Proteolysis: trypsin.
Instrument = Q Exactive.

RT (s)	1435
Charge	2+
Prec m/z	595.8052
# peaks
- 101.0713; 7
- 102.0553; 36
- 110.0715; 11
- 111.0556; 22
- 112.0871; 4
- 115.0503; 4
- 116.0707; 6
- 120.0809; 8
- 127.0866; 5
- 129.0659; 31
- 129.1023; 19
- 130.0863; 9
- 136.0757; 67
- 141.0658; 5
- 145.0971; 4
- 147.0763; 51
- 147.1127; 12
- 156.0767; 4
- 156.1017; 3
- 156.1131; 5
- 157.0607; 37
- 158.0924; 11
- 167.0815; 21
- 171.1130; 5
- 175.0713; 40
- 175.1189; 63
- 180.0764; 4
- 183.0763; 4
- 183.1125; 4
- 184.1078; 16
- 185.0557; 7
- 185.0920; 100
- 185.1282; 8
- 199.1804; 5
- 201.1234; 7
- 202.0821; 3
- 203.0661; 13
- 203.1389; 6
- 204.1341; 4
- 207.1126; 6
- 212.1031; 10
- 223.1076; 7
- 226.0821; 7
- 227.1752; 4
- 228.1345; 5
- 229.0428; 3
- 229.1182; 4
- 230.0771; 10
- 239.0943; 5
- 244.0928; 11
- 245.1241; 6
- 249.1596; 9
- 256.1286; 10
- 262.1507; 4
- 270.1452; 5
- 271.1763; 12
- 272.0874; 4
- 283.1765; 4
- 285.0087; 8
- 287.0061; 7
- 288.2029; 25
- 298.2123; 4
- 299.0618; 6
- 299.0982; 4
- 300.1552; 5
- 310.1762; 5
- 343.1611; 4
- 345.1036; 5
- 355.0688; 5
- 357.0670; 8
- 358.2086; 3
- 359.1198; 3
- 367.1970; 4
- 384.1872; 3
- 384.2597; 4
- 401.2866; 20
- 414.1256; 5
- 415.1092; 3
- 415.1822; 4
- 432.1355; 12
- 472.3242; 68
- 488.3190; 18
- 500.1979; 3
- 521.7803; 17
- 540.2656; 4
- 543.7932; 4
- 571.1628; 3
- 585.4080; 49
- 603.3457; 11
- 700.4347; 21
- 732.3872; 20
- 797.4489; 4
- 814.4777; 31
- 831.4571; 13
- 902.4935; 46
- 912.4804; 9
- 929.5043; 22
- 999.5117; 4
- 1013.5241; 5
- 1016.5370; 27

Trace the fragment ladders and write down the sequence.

Charge 2+ and m/z 595.8052 put the neutral mass of the precursor at 1189.596 Da.

y series | from C-terminus | start H2O + H+ (19.018):
y1 175.1189: +156.1011 = R
y2 288.2029: +113.0840 = L/I
y3 401.2866: +113.0837 = L/I
y4 472.3242: +71.0376 = A
y5 585.4080: +113.0838 = L/I
y6 700.4347: +115.0267 = D
y7 814.4777: +114.0430 = N
y8 929.5043: +115.0266 = D
y9 1016.5370: +87.0327 = S
Taking the last y ion from MH+ leaves 174.07 = tentatively S + S

Putting the steps together: (174.07 Da)SDNDLALLR. This is not a full sequence. L stands for leucine or isoleucine, which have the same mass.

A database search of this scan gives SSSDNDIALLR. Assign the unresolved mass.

174.07 Da is SS, whose residues add up to 174.064.
The peptide's calculated mass is 1189.594 Da.

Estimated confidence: confident, 99%
Matched peaks: {"y1": 175.1189, "y2": 288.2029, "y3": 401.2866, "y4": 472.3242, "y5": 585.4080, "y6": 700.4347, "y7": 814.4777, "y8": 929.5043, "y9": 1016.5370, "b2": 175.0713, "y1-NH3": 158.0924, "y2-NH3": 271.1763, "y3-NH3": 384.2597, "y7-NH3": 797.4489, "y8-NH3": 912.4804, "y9-NH3": 999.5117, "b2-H2O": 157.0607, "b3-H2O": 244.0928, "b4-H2O": 359.1198, "a2": 147.0763, "internal-IAL": 298.2123, "internal-DIA": 300.1552, "internal-NDI": 343.1611, "internal-DND": 345.1036, "internal-SDND": 432.1355, "R-NH3 immonium": 112.0871}